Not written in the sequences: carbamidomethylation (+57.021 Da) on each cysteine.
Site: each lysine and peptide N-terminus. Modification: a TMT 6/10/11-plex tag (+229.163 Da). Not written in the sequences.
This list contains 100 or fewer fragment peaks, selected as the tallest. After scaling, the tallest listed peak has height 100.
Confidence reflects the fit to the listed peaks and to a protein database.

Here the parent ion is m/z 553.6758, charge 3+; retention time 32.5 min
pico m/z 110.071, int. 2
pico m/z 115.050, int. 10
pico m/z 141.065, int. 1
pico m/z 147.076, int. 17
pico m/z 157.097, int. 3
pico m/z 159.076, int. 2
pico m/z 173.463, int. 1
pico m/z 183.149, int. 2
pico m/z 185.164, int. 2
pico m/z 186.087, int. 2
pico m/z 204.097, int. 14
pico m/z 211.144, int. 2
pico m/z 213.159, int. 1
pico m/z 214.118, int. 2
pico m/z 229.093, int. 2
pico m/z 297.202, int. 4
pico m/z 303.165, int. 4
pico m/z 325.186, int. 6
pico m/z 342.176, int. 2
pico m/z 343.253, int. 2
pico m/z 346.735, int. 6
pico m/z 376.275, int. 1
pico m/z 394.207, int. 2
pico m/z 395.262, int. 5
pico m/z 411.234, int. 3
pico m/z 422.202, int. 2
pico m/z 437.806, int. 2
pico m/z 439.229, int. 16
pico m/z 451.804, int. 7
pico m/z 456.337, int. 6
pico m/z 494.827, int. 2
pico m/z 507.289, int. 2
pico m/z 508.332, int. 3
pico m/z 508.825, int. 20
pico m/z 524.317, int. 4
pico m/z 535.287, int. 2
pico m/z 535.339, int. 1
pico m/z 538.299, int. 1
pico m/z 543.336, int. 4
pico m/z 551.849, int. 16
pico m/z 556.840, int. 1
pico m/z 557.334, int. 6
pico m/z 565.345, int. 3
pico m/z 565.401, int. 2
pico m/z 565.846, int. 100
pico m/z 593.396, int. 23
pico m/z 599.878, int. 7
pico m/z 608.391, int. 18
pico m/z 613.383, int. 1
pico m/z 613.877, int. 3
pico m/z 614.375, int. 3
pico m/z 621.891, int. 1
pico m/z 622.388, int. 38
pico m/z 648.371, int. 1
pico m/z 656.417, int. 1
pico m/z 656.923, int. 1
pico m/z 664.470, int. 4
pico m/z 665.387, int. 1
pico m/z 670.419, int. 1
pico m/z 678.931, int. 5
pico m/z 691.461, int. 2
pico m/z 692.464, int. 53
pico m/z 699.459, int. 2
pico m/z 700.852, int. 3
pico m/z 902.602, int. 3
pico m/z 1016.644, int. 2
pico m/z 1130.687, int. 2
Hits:
- LIHVPLNNILVGGA 99%
Modified residues: only the fixed ones; Theoretical neutral mass: 1658.0082 Da; Bonds covered: 12 of 13; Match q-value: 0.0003; Protein: Uncharacterized protein (CTHT_0061700, G0SFD9); Position in protein: 57-70; Organism: Chaetomium thermophilum
Matched peaks:
| m/z | ion |
|---|---|
| 565.846 | b8++ |
| 692.464 | b4 |
| 622.388 | b9++ |
| 593.396 | b3 |
| 508.825 | b7++ |
| 147.076 | y2 |
| 439.229 | PLNN internal |
| 204.097 | y3 |
| 115.050 | GG internal |
| 451.804 | b6++ |
| 456.337 | b2 |
| 557.334 | b8-NH3++ |
| 346.735 | b4++ |
| 325.186 | PLN internal |
| 678.931 | b10++ |
| 395.262 | b5++ |
| 297.202 | b3++ |
| 664.470 | a4 |
| 303.165 | y4 |
| 157.097 | VG internal |
| 614.375 | b9-NH3++ isotope |
| 613.877 | b9-NH3++ |
| 902.602 | b6 |
| 211.144 | PL internal |
| 565.401 | a3 |
| 343.253 | b1 |
| 185.164 | LV-CO internal |
| 186.087 | y3-H2O |
| 214.118 | VGG internal |
| 342.176 | LNN internal |
| 229.093 | NN internal |
| 1130.687 | b8 |
| 183.149 | PL-CO internal |
| 1016.644 | b7 |
| 110.071 | imm(H) |
| 670.419 | b10-NH3++ |
| 213.159 | LV internal |
| 613.383 | b9-H2O++ |
| 556.840 | b8-H2O++ |

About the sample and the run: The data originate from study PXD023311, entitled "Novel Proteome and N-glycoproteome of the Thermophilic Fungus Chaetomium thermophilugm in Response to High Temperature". The material is from Thermochaetoides thermophila. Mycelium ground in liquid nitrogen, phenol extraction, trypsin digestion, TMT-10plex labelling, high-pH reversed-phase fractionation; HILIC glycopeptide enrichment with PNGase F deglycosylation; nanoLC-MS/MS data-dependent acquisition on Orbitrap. Recorded for this sample: strain: CGMCC 3.17990; material: mycelium; medium: CCM medium; time: 3 days growth; temperature: 30, 50 and 55 °C mixed in one TMT set; fraction: 13. Proteins were digested with trypsin. Fragmentation by HCD; spectra measured on Q Exactive Plus.